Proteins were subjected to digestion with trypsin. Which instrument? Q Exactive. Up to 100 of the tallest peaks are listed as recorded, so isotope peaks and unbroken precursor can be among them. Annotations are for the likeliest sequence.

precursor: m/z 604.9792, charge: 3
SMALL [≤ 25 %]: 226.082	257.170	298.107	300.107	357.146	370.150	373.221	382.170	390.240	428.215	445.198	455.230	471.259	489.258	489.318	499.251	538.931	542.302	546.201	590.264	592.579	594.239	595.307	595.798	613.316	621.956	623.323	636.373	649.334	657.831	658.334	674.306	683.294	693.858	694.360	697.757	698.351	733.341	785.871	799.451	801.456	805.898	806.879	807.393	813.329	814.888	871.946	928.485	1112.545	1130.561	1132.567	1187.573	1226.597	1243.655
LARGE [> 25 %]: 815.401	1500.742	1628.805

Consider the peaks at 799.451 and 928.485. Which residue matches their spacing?
Observed 129.034, residue mass 129.043, matched to glutamate (E).

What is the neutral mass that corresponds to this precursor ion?
1811.916 Da = 3 × (m/z − 1.00728).

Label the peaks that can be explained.
390.240 [y3 +SRK], 489.318 [y4 +V], 636.373 [y5 +F], 799.451 [y6 +Y], 928.485 [y7 +E], 1130.561 [y9 +SD], 1243.655 [y10 +L], 657.831 [y11 2+ +A], 1500.742 [y13 +DA], 1628.805 [y14 +Q], 814.888 [y14 2+], 428.215 [b4], 499.251 [b5 +A], 373.221 [y3-NH3], 1112.545 [y9-H2O], 1226.597 [y10-NH3], 613.316 [y10-H2O 2+], 649.334 [y11-NH3 2+], 805.898 [y14-H2O 2+], 471.259 [a5]

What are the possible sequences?
ALQDAALSDEYFVSRK
Est. probability: 0.99

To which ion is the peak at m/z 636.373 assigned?
The signal at m/z 636.373 is annotated y5: the last 5 residues (FVSRK), charge 1+.

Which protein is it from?
Citrate synthase (CHLRE_03g149100v5, A0A2K3DVJ7), residues 382 to 397.

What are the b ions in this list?
b4 and b5.

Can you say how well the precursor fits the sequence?
m/z (calc) = 604.9757; error = +5.7 ppm.